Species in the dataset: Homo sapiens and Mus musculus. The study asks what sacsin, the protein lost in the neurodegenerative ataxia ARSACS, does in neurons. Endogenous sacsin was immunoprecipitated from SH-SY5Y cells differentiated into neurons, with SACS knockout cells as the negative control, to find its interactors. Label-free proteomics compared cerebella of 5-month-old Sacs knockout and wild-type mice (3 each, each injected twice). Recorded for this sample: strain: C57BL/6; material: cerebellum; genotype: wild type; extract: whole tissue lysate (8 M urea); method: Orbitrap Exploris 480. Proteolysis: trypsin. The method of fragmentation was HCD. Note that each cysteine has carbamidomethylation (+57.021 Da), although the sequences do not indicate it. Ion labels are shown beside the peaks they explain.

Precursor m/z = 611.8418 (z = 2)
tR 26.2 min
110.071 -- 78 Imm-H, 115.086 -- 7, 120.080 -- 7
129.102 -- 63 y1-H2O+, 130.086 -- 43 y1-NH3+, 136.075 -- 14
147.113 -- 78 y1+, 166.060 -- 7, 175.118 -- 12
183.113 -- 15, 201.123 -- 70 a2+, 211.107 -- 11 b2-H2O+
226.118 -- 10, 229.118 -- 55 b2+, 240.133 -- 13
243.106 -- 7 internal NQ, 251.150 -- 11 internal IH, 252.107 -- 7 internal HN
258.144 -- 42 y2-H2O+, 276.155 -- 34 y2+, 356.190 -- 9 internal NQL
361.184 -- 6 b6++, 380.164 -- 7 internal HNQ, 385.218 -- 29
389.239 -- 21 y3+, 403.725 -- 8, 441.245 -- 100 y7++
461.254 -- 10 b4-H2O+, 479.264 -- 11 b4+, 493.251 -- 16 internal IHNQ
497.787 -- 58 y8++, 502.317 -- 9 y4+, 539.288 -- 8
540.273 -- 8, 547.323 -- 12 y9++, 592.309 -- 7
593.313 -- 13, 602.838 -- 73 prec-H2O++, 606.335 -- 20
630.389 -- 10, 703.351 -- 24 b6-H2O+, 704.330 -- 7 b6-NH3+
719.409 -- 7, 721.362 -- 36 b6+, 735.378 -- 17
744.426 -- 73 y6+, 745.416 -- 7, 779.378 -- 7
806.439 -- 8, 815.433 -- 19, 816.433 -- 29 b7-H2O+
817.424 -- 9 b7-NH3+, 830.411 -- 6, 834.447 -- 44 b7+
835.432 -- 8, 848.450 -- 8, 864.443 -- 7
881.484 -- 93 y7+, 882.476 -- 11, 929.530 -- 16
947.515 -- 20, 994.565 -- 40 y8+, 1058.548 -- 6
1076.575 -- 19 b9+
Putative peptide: EVIHNQLLEK [99%]
Calculated mass: 1221.6717 Da
Mass error: -2.2 ppm
Share of listed intensity explained: 78%
Organism: Mus musculus
Precursor neutral mass: 1221.669 Da